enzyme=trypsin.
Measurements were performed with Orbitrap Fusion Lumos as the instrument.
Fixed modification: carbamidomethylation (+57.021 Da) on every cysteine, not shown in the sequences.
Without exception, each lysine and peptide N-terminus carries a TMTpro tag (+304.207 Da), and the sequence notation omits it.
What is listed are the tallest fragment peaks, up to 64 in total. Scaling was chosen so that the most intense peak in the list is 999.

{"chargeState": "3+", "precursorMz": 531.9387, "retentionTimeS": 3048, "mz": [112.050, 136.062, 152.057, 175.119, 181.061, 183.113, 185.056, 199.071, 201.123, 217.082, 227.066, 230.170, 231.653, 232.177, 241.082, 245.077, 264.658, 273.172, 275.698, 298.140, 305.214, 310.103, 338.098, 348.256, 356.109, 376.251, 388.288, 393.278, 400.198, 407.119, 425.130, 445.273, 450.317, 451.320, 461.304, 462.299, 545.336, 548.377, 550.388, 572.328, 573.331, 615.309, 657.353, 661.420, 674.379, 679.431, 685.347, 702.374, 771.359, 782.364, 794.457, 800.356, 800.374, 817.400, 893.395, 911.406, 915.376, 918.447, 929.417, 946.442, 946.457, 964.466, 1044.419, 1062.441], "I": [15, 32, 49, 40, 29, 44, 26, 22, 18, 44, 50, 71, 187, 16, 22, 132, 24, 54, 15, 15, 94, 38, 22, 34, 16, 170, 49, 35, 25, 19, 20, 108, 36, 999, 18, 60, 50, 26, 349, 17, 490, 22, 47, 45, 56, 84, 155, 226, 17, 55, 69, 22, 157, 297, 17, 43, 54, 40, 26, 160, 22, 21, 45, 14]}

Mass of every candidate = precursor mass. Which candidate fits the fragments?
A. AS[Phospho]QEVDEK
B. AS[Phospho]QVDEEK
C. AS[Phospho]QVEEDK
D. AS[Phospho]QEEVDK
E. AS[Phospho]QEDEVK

The answer is E, AS[Phospho]QEDEVK. b and y ions with a match: 4 for A, 2 for B, 2 for C, 4 for D and 9 for E.

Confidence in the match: very strong, 99%
Assignments: 217.082 [internal ED-CO] | 227.066 [internal ED-H2O] | 245.077 [internal ED] | 275.698 [y(2)^2+] | 305.214 [cleaved tag] | 348.256 [a(1)] | 376.251 [b(1)] | 445.273 [b(2)-H3PO4] | 451.320 [y(1)] | 550.388 [y(2)] | 573.331 [b(3)-H3PO4] | 661.420 [y(3)-H2O] | 679.431 [y(3)] | 702.374 [b(4)-H3PO4] | 794.457 [y(4)] | 800.356 [b(4)] | 817.400 [b(5)-H3PO4] | 915.376 [b(5)] | 946.442 [b(6)-H3PO4] | 1044.419 [b(6)]